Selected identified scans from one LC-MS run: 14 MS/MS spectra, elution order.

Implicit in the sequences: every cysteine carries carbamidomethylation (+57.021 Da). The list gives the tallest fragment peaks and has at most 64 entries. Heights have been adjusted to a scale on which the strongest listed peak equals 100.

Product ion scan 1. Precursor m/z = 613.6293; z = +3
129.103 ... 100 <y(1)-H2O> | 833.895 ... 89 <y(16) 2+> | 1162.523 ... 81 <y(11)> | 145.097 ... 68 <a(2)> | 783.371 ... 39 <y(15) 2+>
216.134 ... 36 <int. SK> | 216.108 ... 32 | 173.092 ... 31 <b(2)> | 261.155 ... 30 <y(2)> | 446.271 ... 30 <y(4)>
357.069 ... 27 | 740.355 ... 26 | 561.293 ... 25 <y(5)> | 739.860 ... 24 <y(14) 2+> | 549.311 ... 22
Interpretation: ATTSTSKPDSNSTDGKNK - high, 90%
Species: Nasonia vitripennis

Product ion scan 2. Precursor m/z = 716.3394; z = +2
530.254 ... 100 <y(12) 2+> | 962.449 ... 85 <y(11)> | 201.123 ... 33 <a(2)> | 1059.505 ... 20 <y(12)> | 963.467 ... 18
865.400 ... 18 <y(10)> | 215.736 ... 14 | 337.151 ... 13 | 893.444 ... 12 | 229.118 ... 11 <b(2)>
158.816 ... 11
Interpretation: EVSGPPGGGATNSSSK - high, 90%
Species: Nasonia vitripennis

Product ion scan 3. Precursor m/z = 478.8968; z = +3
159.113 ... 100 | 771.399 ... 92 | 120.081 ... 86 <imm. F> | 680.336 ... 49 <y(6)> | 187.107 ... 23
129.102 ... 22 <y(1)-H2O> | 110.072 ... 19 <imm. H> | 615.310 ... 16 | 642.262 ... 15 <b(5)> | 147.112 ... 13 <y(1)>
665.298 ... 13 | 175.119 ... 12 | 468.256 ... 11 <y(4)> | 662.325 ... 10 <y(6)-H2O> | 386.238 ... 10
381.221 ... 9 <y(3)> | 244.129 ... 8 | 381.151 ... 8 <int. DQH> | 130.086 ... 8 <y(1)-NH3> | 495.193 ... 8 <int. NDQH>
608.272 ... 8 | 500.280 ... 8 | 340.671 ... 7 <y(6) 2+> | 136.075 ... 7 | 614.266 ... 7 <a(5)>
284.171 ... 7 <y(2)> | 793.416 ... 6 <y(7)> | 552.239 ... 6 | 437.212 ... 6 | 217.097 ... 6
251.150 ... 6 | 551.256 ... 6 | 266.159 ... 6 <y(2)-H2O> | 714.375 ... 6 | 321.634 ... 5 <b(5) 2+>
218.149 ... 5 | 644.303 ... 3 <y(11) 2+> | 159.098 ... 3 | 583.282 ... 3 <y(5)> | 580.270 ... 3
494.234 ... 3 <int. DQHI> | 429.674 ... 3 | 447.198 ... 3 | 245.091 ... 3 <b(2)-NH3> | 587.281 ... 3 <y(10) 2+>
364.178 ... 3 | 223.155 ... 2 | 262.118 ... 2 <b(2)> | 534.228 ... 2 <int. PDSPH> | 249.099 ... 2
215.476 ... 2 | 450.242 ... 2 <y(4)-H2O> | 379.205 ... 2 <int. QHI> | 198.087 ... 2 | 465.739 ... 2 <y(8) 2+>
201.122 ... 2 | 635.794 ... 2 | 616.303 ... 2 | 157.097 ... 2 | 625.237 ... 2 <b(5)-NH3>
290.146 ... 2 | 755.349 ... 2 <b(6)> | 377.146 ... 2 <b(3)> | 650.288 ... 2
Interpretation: FNDQHIPDSPHK - very high, 99%
Apparently also in the isolation window: SVGVDNPAAK, charge 2, m/z 479.25; its peaks: 187.107 -> b(2) | 218.149 -> y(2) | 244.129 -> b(3) | 386.238 -> y(4) | 500.280 -> y(5) | 615.310 -> y(6) | 714.375 -> y(7) | 771.399 -> y(8)

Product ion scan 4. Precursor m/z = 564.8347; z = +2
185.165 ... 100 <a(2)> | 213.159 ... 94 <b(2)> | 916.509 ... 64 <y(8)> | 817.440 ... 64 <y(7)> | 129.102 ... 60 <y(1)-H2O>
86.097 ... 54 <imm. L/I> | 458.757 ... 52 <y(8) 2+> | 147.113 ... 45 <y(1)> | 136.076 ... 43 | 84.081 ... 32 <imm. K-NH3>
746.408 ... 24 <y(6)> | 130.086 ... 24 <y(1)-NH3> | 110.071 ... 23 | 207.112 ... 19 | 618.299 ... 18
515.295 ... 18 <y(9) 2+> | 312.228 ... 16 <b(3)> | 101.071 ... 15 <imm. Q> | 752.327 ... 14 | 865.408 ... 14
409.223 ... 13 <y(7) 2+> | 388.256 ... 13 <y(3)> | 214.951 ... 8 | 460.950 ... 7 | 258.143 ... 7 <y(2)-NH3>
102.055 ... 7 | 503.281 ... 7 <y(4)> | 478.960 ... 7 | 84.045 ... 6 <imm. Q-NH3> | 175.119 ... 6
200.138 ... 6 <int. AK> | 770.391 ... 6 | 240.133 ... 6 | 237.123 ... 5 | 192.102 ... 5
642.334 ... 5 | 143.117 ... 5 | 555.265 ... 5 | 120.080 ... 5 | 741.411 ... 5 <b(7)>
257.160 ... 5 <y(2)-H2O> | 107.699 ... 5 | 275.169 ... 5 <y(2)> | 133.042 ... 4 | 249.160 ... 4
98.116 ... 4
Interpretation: VLVAKDDIQK - very high, 99%

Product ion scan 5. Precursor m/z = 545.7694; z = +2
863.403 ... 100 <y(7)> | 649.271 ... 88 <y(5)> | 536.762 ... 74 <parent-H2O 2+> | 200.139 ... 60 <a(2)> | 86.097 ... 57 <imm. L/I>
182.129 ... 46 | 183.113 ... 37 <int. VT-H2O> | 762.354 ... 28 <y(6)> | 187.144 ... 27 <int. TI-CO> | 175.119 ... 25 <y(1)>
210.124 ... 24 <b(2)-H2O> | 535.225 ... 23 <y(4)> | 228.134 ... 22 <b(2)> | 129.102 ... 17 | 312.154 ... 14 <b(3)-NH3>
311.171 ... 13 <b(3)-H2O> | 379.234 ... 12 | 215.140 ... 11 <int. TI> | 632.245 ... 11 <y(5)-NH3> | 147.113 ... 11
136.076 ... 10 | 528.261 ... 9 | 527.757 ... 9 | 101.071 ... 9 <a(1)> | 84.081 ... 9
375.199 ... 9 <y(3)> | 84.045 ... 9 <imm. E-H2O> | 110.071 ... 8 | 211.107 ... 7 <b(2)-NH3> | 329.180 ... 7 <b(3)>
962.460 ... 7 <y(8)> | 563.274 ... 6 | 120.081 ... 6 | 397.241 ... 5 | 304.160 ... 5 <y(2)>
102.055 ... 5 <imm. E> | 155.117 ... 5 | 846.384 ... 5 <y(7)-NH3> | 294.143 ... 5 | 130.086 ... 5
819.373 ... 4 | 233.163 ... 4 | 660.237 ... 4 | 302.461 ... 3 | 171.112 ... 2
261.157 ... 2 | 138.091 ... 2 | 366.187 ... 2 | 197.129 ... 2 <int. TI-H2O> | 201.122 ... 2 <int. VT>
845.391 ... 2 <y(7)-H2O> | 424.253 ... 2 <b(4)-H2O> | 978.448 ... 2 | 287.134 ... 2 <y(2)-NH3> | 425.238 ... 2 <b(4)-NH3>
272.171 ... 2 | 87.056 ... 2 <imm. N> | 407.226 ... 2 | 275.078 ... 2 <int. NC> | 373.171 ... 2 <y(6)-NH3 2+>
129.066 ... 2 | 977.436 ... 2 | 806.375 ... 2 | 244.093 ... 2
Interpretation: QVTINCAER - very high, 99%

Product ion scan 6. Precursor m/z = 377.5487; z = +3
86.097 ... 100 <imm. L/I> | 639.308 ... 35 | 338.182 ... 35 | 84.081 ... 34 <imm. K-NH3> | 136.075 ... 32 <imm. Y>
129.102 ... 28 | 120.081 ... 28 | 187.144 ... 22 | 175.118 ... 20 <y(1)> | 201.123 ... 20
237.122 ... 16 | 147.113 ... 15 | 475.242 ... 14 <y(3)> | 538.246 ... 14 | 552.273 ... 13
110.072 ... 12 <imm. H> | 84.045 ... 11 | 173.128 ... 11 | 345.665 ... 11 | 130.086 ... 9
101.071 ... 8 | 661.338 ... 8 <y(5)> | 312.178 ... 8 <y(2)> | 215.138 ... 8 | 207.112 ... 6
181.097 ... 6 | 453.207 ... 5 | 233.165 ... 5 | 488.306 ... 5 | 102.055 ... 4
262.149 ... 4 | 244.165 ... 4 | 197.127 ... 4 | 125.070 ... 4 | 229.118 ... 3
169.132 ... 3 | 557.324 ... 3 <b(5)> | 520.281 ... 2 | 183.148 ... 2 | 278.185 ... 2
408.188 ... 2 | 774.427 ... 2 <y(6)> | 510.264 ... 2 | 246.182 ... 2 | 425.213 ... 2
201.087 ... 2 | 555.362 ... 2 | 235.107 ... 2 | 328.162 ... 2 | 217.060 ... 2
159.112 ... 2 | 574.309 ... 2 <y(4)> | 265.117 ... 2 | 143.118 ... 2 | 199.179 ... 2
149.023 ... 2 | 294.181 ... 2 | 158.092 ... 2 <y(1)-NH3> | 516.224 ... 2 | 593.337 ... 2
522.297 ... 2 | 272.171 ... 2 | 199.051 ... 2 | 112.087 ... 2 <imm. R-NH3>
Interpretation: KDILSVYHR - very high, 99%
Species: Nasonia vitripennis

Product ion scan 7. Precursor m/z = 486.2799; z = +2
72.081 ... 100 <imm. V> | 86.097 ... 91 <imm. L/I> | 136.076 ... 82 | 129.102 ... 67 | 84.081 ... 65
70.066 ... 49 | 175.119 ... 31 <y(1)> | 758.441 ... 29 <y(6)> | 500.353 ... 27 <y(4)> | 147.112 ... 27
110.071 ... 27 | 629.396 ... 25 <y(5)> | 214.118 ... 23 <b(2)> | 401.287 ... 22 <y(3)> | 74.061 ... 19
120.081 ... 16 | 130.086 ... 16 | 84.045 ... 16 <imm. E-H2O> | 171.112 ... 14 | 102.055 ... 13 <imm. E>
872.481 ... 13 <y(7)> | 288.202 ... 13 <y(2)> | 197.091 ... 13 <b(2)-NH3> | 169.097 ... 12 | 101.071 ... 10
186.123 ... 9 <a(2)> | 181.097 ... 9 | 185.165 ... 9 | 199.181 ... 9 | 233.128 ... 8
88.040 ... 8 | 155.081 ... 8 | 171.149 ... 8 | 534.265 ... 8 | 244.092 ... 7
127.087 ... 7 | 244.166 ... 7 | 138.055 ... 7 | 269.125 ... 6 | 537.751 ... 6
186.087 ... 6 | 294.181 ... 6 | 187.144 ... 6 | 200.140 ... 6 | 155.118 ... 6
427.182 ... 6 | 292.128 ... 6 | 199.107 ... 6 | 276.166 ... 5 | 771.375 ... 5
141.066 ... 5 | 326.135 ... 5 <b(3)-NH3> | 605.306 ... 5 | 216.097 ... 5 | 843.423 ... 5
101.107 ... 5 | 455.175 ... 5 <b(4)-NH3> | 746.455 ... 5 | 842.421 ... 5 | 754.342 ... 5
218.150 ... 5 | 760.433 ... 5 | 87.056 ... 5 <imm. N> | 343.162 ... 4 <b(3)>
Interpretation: VNEEVIIR - very high, 99%
Species: Nasonia vitripennis

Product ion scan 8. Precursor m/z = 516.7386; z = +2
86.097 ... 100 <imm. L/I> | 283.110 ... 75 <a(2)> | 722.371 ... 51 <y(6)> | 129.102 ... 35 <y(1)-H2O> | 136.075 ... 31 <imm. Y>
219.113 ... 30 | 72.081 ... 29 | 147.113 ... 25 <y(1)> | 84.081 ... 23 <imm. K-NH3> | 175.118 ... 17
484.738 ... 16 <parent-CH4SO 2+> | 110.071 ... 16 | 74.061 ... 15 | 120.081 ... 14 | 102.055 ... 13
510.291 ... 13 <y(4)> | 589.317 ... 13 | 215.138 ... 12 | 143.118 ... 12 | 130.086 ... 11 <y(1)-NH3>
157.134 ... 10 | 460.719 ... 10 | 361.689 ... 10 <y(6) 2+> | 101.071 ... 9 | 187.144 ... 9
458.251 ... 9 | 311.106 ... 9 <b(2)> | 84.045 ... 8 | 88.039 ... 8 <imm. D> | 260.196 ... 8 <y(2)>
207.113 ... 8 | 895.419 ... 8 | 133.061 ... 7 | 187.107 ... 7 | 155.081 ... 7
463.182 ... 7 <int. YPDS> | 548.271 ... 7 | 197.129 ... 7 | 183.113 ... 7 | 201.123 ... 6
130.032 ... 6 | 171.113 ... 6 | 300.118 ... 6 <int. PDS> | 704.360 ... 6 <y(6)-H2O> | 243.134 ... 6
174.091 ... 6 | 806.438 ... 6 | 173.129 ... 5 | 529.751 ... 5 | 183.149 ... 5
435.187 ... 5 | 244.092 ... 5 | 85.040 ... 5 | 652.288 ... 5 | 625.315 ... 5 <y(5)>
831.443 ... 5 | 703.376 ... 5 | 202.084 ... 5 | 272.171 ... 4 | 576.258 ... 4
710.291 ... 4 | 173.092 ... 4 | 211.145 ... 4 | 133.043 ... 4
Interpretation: M(+15.99)YPDSYLK - very high, 99%
Species: Nasonia vitripennis

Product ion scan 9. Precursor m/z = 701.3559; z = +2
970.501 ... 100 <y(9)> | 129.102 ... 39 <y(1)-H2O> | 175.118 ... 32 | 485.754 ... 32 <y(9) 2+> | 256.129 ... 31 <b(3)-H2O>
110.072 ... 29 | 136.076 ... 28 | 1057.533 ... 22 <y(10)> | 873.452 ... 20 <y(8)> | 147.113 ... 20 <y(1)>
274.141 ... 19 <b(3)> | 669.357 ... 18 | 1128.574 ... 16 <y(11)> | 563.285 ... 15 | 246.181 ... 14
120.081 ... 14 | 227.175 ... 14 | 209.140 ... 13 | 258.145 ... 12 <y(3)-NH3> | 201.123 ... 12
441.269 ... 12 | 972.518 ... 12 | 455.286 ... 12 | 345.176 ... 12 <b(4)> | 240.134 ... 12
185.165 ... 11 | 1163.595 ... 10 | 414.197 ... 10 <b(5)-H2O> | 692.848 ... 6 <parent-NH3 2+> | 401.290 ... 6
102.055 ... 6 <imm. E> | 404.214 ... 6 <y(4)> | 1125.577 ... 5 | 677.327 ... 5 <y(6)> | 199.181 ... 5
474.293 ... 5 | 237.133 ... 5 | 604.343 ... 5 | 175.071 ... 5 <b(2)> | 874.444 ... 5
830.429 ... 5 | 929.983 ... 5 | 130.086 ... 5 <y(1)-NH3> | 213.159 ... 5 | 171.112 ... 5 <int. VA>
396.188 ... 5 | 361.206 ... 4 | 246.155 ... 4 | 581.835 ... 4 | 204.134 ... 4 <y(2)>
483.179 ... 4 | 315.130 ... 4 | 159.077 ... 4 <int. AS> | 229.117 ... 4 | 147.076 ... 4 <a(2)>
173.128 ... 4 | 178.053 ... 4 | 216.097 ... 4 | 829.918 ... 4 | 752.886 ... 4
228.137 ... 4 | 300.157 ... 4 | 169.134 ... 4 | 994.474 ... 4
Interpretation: SSVASPPVCLEAGK - very high, 99%
Species: Nasonia vitripennis

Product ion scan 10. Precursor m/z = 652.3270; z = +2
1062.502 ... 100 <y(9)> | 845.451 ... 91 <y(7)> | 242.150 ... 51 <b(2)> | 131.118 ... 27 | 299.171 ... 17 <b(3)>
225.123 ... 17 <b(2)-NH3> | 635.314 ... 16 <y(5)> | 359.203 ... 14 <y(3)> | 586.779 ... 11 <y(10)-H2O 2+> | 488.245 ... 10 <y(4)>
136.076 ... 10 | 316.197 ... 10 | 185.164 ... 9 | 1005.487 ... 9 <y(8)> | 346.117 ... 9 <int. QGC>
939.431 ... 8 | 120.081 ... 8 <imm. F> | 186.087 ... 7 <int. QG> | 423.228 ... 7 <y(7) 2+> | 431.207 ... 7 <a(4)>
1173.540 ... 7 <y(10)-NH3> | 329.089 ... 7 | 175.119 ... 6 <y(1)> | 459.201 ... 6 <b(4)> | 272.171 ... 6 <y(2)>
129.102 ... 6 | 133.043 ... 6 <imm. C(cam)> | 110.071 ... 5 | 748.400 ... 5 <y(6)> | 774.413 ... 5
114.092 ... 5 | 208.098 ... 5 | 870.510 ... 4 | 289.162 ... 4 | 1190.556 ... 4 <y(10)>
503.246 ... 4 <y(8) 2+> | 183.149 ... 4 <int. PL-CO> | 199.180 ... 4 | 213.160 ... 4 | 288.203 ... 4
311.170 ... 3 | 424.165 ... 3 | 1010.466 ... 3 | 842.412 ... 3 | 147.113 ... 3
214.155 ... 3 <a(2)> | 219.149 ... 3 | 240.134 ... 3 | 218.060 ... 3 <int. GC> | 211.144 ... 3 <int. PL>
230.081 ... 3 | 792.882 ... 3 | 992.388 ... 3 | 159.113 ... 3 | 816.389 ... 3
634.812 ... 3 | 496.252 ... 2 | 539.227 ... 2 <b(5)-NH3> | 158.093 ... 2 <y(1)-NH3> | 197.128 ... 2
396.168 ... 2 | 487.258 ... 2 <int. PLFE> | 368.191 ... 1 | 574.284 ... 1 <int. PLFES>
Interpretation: IQGCPLFESPR - very high, 99%
Species: Nasonia vitripennis

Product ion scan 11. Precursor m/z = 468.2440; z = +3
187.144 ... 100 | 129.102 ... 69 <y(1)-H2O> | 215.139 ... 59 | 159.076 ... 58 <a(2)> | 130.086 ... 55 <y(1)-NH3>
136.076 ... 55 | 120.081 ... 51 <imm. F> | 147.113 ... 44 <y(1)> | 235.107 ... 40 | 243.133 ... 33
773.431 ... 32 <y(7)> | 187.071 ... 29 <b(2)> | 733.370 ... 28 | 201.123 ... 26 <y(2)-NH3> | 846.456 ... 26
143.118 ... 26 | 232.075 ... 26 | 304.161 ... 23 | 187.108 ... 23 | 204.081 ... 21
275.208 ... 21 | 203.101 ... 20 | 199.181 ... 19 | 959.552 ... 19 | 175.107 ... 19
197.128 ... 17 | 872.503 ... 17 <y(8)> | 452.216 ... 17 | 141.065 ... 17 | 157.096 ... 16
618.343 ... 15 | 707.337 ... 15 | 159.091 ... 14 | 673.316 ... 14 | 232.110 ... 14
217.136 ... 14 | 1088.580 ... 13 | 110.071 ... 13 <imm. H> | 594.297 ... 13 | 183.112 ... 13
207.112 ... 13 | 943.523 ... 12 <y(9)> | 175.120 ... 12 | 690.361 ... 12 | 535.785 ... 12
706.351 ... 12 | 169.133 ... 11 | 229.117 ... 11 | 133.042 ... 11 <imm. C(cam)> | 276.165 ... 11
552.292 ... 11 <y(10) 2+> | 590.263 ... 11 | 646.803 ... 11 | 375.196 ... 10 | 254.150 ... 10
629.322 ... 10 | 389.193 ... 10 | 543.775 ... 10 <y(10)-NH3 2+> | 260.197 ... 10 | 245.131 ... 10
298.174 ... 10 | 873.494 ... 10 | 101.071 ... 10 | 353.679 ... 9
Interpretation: DALCAVSAHFLAK - very high, 99%
Species: Nasonia vitripennis
Apparently also in the isolation window: TTIEILDDLDKK, charge 3, m/z 468.59; its peaks: 203.101 -> b(2) | 275.208 -> y(2) | 618.343 -> y(5) | 733.370 -> y(6) | 846.456 -> y(7) | 1088.580 -> y(9)

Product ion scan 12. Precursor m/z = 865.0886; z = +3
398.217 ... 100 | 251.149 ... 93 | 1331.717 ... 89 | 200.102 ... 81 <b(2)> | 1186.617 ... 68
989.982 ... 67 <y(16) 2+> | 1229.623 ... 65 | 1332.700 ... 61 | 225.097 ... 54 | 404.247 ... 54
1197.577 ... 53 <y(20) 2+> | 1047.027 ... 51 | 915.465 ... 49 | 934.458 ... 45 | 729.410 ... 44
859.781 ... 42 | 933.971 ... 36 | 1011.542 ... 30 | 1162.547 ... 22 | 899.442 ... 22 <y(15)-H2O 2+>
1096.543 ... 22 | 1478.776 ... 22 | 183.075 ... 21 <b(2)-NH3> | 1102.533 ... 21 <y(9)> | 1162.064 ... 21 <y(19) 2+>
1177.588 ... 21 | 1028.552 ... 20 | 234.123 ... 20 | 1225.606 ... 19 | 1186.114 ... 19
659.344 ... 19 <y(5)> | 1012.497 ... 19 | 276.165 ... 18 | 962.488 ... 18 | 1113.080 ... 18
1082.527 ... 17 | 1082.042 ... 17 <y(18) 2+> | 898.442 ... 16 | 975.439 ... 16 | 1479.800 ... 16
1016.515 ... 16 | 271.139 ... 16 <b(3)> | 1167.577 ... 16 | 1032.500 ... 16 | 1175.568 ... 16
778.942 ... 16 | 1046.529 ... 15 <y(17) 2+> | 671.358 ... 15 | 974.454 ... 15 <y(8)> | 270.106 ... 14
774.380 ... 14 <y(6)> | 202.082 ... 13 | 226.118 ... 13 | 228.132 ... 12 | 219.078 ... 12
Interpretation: AQACALYEIEQTIKAEDQQQQK - high, 90%
Species: Nasonia vitripennis

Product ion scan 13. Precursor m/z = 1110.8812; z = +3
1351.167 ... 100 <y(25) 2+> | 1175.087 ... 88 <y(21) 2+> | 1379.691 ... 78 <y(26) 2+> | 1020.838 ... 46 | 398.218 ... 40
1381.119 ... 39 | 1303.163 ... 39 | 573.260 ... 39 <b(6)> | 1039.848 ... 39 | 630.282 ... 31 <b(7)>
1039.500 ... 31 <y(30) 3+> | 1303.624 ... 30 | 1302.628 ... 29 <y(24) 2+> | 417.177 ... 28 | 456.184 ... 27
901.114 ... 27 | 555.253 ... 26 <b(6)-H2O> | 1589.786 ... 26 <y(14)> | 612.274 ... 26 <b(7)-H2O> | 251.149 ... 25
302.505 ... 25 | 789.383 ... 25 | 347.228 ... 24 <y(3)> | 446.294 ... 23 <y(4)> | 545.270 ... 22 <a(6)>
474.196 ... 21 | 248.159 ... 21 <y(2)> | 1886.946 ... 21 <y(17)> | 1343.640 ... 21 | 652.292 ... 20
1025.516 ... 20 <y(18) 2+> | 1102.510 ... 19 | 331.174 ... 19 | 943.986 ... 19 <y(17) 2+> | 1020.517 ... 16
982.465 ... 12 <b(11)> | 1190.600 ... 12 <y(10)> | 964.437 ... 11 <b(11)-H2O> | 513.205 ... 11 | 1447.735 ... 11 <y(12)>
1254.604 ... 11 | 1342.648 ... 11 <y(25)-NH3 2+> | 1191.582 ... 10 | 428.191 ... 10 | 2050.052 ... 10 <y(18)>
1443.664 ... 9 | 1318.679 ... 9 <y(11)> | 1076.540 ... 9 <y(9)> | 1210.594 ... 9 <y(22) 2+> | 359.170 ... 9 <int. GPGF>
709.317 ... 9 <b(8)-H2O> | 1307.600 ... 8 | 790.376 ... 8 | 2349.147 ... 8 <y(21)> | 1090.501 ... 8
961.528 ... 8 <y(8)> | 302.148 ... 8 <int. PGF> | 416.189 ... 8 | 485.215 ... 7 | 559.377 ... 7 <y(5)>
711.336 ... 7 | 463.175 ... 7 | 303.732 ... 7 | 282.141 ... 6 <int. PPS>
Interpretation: DVGPGFGPPSAPSDYPSIAAEKNDCEIIVVTK - high, 90%

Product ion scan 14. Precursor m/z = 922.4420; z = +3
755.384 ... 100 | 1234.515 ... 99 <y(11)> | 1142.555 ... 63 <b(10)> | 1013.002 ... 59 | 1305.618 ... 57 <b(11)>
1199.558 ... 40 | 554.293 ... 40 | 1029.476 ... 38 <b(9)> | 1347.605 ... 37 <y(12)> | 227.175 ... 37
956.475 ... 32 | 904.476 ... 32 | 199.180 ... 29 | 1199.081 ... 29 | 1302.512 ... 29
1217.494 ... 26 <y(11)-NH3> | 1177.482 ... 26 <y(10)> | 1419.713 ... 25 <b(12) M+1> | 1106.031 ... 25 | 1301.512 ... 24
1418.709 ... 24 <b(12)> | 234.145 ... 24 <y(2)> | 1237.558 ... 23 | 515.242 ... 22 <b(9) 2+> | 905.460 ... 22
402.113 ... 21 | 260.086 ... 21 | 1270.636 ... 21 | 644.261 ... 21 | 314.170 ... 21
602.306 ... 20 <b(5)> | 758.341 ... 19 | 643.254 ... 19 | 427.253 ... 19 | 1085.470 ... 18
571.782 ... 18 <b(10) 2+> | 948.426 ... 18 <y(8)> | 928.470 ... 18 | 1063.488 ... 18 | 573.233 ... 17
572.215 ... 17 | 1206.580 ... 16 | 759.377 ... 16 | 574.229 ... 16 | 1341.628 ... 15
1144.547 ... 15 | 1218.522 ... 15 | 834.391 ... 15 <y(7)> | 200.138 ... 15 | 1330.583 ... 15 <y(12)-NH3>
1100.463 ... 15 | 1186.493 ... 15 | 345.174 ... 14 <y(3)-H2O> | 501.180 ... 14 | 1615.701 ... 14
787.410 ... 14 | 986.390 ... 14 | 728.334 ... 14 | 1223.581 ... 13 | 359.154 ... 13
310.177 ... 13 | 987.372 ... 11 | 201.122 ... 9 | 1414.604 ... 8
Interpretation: VAFHFPQSDIYLLGNDNNEDLESK - high, 90%
Species: Nasonia vitripennis

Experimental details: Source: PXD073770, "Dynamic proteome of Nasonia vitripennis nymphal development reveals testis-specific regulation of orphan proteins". The sample was prepared from Nasonia vitripennis. Protease used: trypsin. The mass spectrometer was Q Exactive HF.